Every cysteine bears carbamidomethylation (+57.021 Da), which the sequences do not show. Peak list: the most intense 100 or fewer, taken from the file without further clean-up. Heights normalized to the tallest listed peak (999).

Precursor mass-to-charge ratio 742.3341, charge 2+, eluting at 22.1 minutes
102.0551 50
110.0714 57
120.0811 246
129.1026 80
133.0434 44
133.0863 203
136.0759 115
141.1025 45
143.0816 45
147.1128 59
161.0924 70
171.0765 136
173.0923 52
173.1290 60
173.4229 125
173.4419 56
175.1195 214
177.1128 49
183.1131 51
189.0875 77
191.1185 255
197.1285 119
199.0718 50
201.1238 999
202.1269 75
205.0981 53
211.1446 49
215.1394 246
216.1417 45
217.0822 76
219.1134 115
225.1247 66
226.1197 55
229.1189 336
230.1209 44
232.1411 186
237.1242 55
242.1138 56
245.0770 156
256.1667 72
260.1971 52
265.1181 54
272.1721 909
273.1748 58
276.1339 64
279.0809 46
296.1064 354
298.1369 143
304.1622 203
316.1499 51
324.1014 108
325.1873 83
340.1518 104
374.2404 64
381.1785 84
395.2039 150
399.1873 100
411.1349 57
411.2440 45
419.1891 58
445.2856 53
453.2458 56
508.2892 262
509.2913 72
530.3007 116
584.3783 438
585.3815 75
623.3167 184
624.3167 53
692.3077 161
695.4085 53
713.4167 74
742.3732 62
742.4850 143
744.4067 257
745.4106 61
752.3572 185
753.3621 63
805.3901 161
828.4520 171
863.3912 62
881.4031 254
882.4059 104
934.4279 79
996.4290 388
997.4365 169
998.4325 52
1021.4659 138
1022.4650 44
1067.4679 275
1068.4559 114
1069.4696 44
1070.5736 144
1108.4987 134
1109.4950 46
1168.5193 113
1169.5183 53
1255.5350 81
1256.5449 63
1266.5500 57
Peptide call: DLSTADEEDLYGR
Estimated confidence: 99%
Modifications: none | Monoisotopic mass: 1482.6474 Da | Explained intensity: 37% | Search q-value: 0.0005 | Measured neutral mass: 1482.654 Da | Termini: one end was not made by the enzyme
Fragment matches:
102.06,E immonium
136.08,Y immonium
175.12,y(1)
201.12,a(2)
202.13,a(2) isotope
229.12,b(2)
230.12,b(2) isotope
232.14,y(2)
298.14,b(3)-H2O
316.15,b(3)
395.20,y(3)
399.19,b(4)-H2O
508.29,y(4)
509.29,y(4) isotope
623.32,y(5)
624.32,y(5) isotope
752.36,y(6)
753.36,y(6) isotope
863.39,y(7)-H2O
881.40,y(7)
882.41,y(7) isotope
996.43,y(8)
997.44,y(8) isotope
998.43,y(8) 2nd isotope
1067.47,y(9)
1168.52,y(10)
1169.52,y(10) isotope

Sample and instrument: The sample analysed here came from Arabidopsis thaliana. RNA polymerase V was affinity purified from an Arabidopsis thaliana T87 cell line stably expressing FLAG-tagged NRPE1 and analysed by LC-MS/MS to confirm its subunit composition, supporting a cryo-EM structure of the Pol V elongation complex bound to KTF1. A single run was acquired. Experimental condition: strain: T87 cell line; material: cultured cells; genotype: stably expressing 3xFLAG-10xHis-NRPE1 and GFP; extract: anti-FLAG affinity purified Pol V complex; medium: JPL3 medium. Digestion protease: trypsin. The mass spectrometer used was Q Exactive, with HCD as the fragmentation method.